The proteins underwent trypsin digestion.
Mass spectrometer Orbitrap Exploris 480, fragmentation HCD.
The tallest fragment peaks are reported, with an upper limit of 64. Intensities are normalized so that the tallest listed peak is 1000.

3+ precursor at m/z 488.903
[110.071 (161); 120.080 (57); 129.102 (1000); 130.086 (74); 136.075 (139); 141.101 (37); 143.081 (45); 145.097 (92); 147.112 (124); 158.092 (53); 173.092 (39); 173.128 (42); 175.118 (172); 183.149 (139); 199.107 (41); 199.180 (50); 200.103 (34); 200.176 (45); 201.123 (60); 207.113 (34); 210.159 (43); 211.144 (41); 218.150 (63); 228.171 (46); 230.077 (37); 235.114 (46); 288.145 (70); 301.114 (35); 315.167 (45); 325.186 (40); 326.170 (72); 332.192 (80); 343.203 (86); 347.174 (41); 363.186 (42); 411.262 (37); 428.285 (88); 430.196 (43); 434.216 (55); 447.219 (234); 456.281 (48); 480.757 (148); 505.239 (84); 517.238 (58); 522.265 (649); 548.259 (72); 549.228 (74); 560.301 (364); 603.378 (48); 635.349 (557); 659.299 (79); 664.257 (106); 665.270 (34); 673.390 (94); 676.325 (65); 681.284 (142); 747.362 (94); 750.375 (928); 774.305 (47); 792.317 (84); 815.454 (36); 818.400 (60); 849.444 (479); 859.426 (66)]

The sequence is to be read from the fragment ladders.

The 3+ precursor ion, m/z 488.903, has neutral mass 1463.687 Da.

y ladder (C-terminus first), start = water + proton (19.018):
y1 147.112: +128.094 = K
y2 218.150: +71.038 = A
y3 332.192: +114.042 = N
y4 447.219: +115.027 = D
y5 560.301: +113.082 = L/I
y6 673.390: +113.089 = L/I
From the last y ion up to MH+: 791.30 = a stretch that the mass alone does not identify

b-ion series, N-terminus onward, starting at 1.007 (a proton):
b ion 347.174: +346.167 = a stretch that the mass alone does not identify
b ion 549.228: +202.054 = possibly D + S
b ion 664.257: +115.029 = D
b ion 792.317: +128.060 = Q

Result: [346.167 Da][202.054 Da]DQLLDNAK, incomplete where a mass is shown. Leu and Ile weigh the same, so both are written L.

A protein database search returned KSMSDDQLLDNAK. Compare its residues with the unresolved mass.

KSM accounts for the 346.167 gap (calc. 346.167).
SD accounts for the 202.054 gap (calc. 202.059).
The whole peptide comes to 1463.693 Da, against 1463.687 measured.

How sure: confident
Annotation: 129.102 y1-H2O | 130.086 y1-NH3 | 147.112 y1 | 199.107 b2-NH3 | 201.123 y2-NH3 | 218.150 y2 | 315.167 y3-NH3 | 332.192 y3 | 347.174 b3 | 430.196 y4-NH3 | 447.219 y4 | 549.228 b5 | 560.301 y5 | 664.257 b6 | 673.390 y6 | 774.305 b7-H2O | 792.317 b7
Further peaks fit a co-eluting peptide: KVDIPSYR (2+), giving 175.118 y1 | 228.171 b2 | 456.281 b4 | 522.265 y4 | 635.349 y5 | 750.375 y6 | 849.444 y7